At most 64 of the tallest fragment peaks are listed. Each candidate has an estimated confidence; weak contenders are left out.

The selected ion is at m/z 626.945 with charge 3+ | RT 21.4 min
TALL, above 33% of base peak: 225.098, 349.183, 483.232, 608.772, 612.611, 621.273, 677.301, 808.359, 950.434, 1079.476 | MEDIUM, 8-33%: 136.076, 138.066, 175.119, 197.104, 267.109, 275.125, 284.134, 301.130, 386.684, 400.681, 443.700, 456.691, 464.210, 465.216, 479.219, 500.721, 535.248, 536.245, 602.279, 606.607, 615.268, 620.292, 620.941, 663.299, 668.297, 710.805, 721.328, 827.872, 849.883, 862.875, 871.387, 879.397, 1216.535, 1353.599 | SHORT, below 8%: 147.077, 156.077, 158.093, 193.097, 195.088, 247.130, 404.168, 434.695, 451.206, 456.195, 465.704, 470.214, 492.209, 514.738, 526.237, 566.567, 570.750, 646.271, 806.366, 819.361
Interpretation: HSGSR[Deamidated]HHEAASWADSSR
Probability correct: 90%
Also possible: none
Modified residues: citrullination on R5 | Calculated monoisotopic mass: 1877.8153 Da | Bonds covered: 13 of 16 | Source protein: Filaggrin (FLG, P20930) | Precursor neutral mass: 1877.813 Da | Residues the ladder does not order: G3-R5
Peak identities: y1-NH3+ (158.093), y1+ (175.119), a2+ (197.104), b2+ (225.098), HH-CO internal (247.130), HE internal (267.109), HH internal (275.125), y3+ (349.183), b7++ (400.681), HHE internal (404.168), b8-H2O++ (456.195), b8-NH3++ (456.691), y4+ (464.210), b9-NH3++ (492.209), b9++ (500.721), b5+ (526.237), y5+ (535.248), b10++ (536.245), b11-H2O++ (570.750), y11++ (608.772), p-H2O+++ (620.941), p-NH3+++ (621.273), b6-NH3+ (646.271), b6+ (663.299), y12-H2O++ (668.297), y12++ (677.301), y6+ (721.328), y7+ (808.359), y15-NH3++ (819.361), y15++ (827.872), y16-NH3++ (862.875), y16++ (871.387), y8+ (879.397), y9+ (950.434), y10+ (1079.476), y11+ (1216.535), y12+ (1353.599)

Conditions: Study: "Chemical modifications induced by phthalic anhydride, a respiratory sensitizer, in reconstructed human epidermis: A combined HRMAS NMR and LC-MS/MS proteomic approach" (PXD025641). Material from Homo sapiens was analysed. The sample: material: reconstructed human epidermis. Peptides were produced with trypsin as the protease. Analysis was carried out on Q Exactive HF.